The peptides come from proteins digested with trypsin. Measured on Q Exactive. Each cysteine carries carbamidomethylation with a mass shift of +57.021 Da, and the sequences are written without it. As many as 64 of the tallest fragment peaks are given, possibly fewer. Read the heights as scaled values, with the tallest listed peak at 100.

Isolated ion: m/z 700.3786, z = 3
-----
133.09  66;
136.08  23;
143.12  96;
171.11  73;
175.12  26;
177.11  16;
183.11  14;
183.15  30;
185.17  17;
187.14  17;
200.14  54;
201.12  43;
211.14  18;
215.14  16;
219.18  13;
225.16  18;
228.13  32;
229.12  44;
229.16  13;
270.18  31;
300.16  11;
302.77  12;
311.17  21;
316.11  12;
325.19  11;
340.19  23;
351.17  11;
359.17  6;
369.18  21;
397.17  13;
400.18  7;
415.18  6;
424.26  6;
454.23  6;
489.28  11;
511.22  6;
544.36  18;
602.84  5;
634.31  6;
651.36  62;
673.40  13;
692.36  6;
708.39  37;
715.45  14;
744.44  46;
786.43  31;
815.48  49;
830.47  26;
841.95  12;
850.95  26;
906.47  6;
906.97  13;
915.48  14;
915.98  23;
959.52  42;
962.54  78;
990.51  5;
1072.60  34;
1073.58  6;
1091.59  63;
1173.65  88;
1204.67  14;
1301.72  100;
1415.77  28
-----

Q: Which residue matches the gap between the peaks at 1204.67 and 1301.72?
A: A residue mass of 97.05, that of proline (P), matches the observed gap of 97.05.

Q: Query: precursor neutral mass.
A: 2098.114 Da, i.e. (m/z − 1.00728) × 3.

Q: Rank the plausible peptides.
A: GLVEEGVNPLEFAAEQLRK - near certain, 99%

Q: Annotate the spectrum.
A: [(544.36, "y4"), (673.40, "y5"), (744.44, "y6"), (815.48, "y7"), (962.54, "y8"), (1091.59, "y9"), (1204.67, "y10"), (602.84, "y10^2+"), (1301.72, "y11"), (651.36, "y11^2+"), (1415.77, "y12"), (708.39, "y12^2+"), (786.43, "y14^2+"), (850.95, "y15^2+"), (915.48, "y16^2+"), (171.11, "b2"), (270.18, "b3"), (200.14, "y3-NH3^2+"), (1073.58, "y9-H2O"), (841.95, "y15-H2O^2+"), (906.47, "y16-H2O^2+"), (906.97, "y16-NH3^2+"), (143.12, "a2"), (183.15, "internal-PL-CO"), (201.12, "internal-VE-CO"), (211.14, "internal-PL"), (229.12, "internal-VE"), (311.17, "internal-VNP"), (316.11, "internal-EEG"), (325.19, "internal-NPL"), (340.19, "internal-PLE"), (400.18, "internal-EGVN"), (415.18, "internal-VEEG"), (424.26, "internal-VNPL"), (454.23, "internal-NPLE"), (915.98, "y16^2+ iso1")]

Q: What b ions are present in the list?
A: b2 and b3.

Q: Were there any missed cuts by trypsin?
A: The enzyme failed to cut after R18, giving a count of 1.

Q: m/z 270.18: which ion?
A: m/z 270.18 is labelled b3, which refers to the first 3 residues (GLV), charge 1+.

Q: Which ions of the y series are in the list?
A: y4, y5, y6, y7, y8, y9, y10, y11, y12, y14, y15 and y16.